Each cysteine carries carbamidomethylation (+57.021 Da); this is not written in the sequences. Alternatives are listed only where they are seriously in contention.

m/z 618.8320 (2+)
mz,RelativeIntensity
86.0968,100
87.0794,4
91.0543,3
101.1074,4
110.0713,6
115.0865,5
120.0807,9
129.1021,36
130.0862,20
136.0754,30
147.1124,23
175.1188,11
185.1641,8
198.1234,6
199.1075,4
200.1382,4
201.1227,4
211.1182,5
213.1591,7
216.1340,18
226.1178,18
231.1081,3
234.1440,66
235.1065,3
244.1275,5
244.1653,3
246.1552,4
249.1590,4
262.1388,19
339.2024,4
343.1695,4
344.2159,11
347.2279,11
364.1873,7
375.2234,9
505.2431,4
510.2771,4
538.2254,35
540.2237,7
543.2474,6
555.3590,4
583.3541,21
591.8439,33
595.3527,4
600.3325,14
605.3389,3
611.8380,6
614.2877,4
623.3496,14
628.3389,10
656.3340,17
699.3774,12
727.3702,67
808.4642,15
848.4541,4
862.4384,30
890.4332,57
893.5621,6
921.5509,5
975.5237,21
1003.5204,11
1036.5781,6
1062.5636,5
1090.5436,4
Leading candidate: ARDEAIAYLSK - 0.99
PTMs: none
Molecular formula: C54H89N15O18
Error: -1.3 ppm
Matched intensity: 62%
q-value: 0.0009
Labelled peaks: 147.11 (y1) | 234.14 (y2) | 347.23 (y3) | 343.17 (b3) | 543.25 (b5) | 656.33 (b6) | 727.37 (b7) | 364.19 (b7++) | 890.43 (b8) | 1003.52 (b9) | 1090.54 (b10) | 129.10 (y1-H2O) | 130.09 (y1-NH3) | 216.13 (y2-H2O) | 211.12 (b2-NH3) | 628.34 (a6) | 699.38 (a7) | 862.44 (a8) | 975.52 (a9) | 201.12 (internal-LS) | 235.11 (internal-AY) | 86.10 (immonium L/I) | 101.11 (immonium K) | 136.08 (immonium Y)

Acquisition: The digesting enzyme was trypsin. The instrument was Q Exactive HF, and the fragmentation method was HCD.